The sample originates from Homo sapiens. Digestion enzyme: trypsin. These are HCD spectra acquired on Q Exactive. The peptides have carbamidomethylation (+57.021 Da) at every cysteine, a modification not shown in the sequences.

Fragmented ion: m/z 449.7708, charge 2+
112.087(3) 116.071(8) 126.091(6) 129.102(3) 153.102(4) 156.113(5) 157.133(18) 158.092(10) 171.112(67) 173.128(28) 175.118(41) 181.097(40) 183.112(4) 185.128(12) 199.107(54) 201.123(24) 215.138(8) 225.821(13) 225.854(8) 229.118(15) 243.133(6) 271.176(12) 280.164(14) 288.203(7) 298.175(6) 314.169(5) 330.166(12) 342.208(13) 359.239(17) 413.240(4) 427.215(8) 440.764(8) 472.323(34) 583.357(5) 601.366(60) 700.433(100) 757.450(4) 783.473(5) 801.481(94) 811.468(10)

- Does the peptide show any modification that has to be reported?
  Nope.

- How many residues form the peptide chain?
  A total of 8 residues.

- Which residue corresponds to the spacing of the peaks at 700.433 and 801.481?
  It works out to 101.048, which fits threonine (T) (residue mass 101.048).

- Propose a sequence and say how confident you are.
  PTVEIAIR, very high, 99%

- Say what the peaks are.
  Imm-R-NH3 (112.087), internal IA-CO (157.133), y1-NH3 (158.092), a2 (171.112), internal TV-CO (173.128), y1 (175.118), b2-H2O (181.097), internal TV-H2O (183.112), internal IA (185.128), b2 (199.107), internal TV (201.123), internal EI-CO (215.138), internal VE (229.118), internal EI (243.133), y2-NH3 (271.176), b3-H2O (280.164), y2 (288.203), b3 (298.175), internal EIA (314.169), internal TVE (330.166), y3 (359.239), internal VEIA (413.240), b4 (427.215), precursor-H2O 2+ (440.764), y4 (472.323), y5-H2O (583.357), y5 (601.366), y6 (700.433), y7-H2O (783.473), y7 (801.481)

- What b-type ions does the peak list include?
  b2, b3 and b4.

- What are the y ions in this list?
  y1, y2, y3, y4, y5, y6 and y7.

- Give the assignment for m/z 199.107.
  The ion b2 gives the peak at m/z 199.107; it corresponds to the first 2 residues (PT), charge 1+.